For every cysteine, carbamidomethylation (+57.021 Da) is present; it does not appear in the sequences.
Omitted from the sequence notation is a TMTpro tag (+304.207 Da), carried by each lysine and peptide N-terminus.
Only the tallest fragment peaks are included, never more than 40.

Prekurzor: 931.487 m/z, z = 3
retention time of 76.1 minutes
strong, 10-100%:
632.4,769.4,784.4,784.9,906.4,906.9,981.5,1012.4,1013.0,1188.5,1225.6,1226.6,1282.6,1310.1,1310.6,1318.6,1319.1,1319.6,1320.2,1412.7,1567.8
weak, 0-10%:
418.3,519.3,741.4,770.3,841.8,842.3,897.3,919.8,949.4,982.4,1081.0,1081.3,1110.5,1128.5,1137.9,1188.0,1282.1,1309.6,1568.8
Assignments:
949.4 y7+
1567.8 y10+
784.4 y10++
841.8 y11++
906.4 y12++
1012.4 y14++
1081.0 y15++
1137.9 y16++
1188.5 y17++
418.3 b1+
519.3 b2+
632.4 b3+
769.4 b4+
981.5 b6+
1110.5 b7+
1225.6 b8+
1282.6 b9+
1310.1 b17++
897.3 y12-H2O++
1128.5 y16-H2O++
741.4 a4+
770.3 b4+ 13C
982.4 b6+ 13C
1226.6 b8+ 13C
1568.8 y10+ 13C
Match: LTLHPDEN[Deamidated]GKEWSWVSER, probability 98%
Modified residues: deamidation on N8
Calculated monoisotopic mass: 2791.4426 Da
Cleavages seen: 10 of 17
Protein match: PKS cyclase/dehydratase (KY5_6666c, A0A291QJP1)
Position in protein: 52-69
Species: Streptomyces formicae

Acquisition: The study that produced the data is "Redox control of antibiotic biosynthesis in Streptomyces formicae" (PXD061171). This sample is of Streptomyces formicae origin. Conditions of this sample: material: whole-cell biomass; medium: SFM agar; time: 5 days growth. Digestion protease: trypsin. Precursors were fragmented using CID; instrument: Orbitrap Eclipse. Expect fragment mass errors of up to 0.5 m/z.